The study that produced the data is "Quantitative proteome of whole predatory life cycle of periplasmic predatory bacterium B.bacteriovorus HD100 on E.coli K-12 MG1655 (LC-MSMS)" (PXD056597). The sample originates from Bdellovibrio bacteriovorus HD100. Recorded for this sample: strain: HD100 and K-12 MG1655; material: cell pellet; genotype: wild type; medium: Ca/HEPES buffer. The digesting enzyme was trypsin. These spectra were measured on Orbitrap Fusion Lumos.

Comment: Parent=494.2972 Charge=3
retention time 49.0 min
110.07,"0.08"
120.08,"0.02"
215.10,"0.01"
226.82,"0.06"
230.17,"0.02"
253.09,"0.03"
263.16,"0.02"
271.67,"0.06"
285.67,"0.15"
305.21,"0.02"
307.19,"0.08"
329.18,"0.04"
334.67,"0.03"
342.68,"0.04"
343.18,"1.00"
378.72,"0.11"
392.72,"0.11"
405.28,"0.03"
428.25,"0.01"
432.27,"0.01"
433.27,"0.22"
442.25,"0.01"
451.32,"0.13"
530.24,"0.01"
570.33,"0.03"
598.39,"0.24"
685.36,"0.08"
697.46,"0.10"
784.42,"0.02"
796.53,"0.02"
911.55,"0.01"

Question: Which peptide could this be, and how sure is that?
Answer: (tmtpro)-QHDVVFK(tmtpro) (99%)

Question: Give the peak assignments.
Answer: 110.07 is immonium H, 120.08 is immonium F, 215.10 is internal DV, 253.09 is internal HD, 285.67 is b2^2, 305.21 is intact tag, 334.67 is b3-17^2, 343.18 is b3^2, 392.72 is b4^2, 405.28 is a1, 433.27 is b1, 442.25 is b5^2, 451.32 is y1, 570.33 is b2, 598.39 is y2, 685.36 is b3, 697.46 is y3, 784.42 is b4, 796.53 is y4, 911.55 is y5

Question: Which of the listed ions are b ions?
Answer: b1, b2, b3, b4 and b5.

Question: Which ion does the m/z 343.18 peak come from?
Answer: It is b3^2 at m/z 343.18: the first 3 residues (QHD), charge 2+.

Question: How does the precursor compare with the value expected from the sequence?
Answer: Calculated m/z 494.2971 implies an error of +0.2 ppm.